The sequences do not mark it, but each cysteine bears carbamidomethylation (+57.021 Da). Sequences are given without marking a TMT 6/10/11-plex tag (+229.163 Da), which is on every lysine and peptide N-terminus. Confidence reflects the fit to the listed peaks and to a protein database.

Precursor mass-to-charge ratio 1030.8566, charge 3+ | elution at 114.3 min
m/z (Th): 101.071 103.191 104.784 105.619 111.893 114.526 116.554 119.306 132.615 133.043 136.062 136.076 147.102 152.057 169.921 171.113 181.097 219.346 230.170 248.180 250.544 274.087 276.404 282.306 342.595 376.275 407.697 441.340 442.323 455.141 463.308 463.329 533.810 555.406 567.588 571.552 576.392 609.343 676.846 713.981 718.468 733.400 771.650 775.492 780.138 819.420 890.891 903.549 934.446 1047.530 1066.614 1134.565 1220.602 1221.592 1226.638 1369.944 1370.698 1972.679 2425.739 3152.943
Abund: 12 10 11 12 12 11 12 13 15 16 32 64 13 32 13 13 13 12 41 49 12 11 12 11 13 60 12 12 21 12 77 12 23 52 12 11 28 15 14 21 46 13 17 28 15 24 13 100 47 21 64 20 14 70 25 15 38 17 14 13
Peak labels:
ion	m/z
b6	903.549
y2	463.308
y8	1221.592
b7	1066.614
imm. Y	136.076
y1	376.275
b3	555.406
y5	934.446
b4	718.468
tag ion	230.170
b10	1370.698
b5	775.492
y3	576.392
b8	1226.638
y4	819.420
y6	1047.530
b2	442.323
y7	1134.565
imm. C(cam)	133.043
imm. Q	101.071
Proposed peptide: LVIYGQYCSGVESAISSLDY[Phospho]ISK [99%]
PTMs: phosphorylation on Y20
Formula: C130[13C]8H219N28[15N]2O45PS
Monoisotopic mass: 3089.5438 Da
Precursor error: +1.3 ppm
Share of listed intensity explained: 59%
Cleavages seen: 16 of 22
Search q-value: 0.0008
Protein: Guanine nucleotide exchange factor VAV3 (VAV3, Q9UKW4)
Location: 275-297
Protein's organism: Homo sapiens
Measured neutral mass: 3089.548 Da
Order taken from the database: L1-V2, S9-G10, V11-I15

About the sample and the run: Species sampled: Homo sapiens. Conditions of this sample: strain: patient-derived xenograft line GBM84; material: glioblastoma xenograft tumour tissue; health: glioblastoma; method: TMT10plex labelling. Digestion of the proteins employed trypsin. Fragmentation method: HCD.